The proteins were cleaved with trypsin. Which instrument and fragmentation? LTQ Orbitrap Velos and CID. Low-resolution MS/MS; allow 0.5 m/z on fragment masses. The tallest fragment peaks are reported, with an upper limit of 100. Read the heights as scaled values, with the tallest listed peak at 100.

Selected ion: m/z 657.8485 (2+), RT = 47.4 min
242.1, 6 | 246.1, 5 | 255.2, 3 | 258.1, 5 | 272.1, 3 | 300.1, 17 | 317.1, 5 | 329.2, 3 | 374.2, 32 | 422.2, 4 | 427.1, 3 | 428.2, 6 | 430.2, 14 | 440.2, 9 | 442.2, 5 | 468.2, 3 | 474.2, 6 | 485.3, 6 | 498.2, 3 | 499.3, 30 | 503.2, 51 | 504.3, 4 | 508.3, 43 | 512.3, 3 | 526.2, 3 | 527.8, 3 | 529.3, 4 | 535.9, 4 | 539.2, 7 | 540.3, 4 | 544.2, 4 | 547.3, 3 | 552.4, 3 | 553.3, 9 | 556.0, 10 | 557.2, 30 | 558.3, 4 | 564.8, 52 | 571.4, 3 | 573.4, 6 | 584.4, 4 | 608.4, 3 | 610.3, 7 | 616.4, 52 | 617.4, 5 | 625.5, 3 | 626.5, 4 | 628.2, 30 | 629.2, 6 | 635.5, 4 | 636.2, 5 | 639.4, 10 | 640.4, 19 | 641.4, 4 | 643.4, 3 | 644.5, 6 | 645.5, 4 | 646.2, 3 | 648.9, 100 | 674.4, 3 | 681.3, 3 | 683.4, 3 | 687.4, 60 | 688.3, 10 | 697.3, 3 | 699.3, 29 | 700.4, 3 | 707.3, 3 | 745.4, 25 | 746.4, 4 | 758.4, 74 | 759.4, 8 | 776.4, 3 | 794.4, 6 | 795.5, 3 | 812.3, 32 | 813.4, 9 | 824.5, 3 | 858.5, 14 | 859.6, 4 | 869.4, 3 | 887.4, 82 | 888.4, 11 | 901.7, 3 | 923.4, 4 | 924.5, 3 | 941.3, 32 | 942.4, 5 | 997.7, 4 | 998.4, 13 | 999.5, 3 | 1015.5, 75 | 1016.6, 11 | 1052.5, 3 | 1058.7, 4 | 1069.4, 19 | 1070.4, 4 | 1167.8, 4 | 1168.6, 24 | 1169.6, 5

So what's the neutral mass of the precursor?
The neutral mass is 1313.682 Da, from (m/z − 1.00728) × 2.

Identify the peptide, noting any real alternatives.
- DAIQEAAIEGAVK (prob. 0.99)

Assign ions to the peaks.
y2 at 246.1, a3 at 272.1, b3 at 300.1, y3 at 317.1, y4 at 374.2, b4 at 428.2, y5-H2O at 485.3, y5 at 503.2, y5 iso1 at 504.3, y10^2 at 508.3, a5 at 529.3, b5-H2O at 539.2, b5 at 557.2, b5 iso1 at 558.3, y11^2 at 564.8, b6-H2O at 610.3, y6 at 616.4, y6 iso1 at 617.4, b6 at 628.2, b6 iso1 at 629.2, prec-H2O^2 at 648.9, b7-H2O at 681.3, y7 at 687.4, y7 iso1 at 688.3, b7 at 699.3, b7 iso1 at 700.4, y8 at 758.4, y8 iso1 at 759.4, b8-H2O at 794.4, b8-H2O iso1 at 795.5, b8 at 812.3, b8 iso1 at 813.4, y9-H2O at 869.4, y9 at 887.4, y9 iso1 at 888.4, b9-H2O at 923.4, b9 at 941.3, b9 iso1 at 942.4, b10 at 998.4, b10 iso1 at 999.5, y10 at 1015.5, y10 iso1 at 1016.6, b11-NH3 at 1052.5, b11 at 1069.4, b11 iso1 at 1070.4, b12 at 1168.6, b12 iso1 at 1169.6

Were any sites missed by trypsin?
No site was missed.

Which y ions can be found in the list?
y2, y3, y4, y5, y6, y7, y8, y9, y10 and y11.

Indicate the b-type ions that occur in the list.
b3, b4, b5, b6, b7, b8, b9, b10, b11 and b12.